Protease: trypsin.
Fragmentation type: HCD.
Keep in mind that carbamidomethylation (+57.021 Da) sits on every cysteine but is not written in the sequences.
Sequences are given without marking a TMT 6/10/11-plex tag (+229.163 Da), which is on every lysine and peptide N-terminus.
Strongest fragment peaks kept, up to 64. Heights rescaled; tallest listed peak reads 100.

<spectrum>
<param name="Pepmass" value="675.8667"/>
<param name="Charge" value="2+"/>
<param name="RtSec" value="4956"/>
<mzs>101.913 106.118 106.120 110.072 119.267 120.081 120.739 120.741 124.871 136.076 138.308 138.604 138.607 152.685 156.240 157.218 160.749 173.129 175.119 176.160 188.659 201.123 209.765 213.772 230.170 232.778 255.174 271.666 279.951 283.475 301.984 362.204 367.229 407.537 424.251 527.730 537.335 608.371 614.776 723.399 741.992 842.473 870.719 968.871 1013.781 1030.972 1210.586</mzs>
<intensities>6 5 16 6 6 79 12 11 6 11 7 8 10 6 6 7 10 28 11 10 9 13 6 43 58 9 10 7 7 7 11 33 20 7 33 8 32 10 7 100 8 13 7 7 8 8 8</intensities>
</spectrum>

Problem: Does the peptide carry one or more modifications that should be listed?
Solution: Nope.

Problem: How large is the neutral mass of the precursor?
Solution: In daltons, 1349.719, from (m/z − 1.00728) × 2.

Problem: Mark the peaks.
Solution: b1 (367.229), b2 (424.251), b3 (537.335), b4 (608.371), b5 (723.399), b5^2+ (362.204), int. VT-CO (173.129), int. VT (201.123), H immonium (110.072), F immonium (120.081), Y immonium (136.076), intact tag (230.170)

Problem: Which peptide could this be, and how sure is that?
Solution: HGIADFVTVY
Estimated confidence: 0.90
Lower-ranked matches: none in contention

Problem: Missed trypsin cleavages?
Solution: Zero missed sites.

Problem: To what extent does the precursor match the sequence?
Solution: Error in ppm: +0.4 (calculated m/z 675.8664).

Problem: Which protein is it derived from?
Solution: tRNA (adenine(58)-N(1))-methyltransferase catalytic subunit TRMT61A (Trmt61, Q9VBH7), residues 159 to 168.

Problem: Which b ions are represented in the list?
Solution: b1, b2, b3, b4 and b5.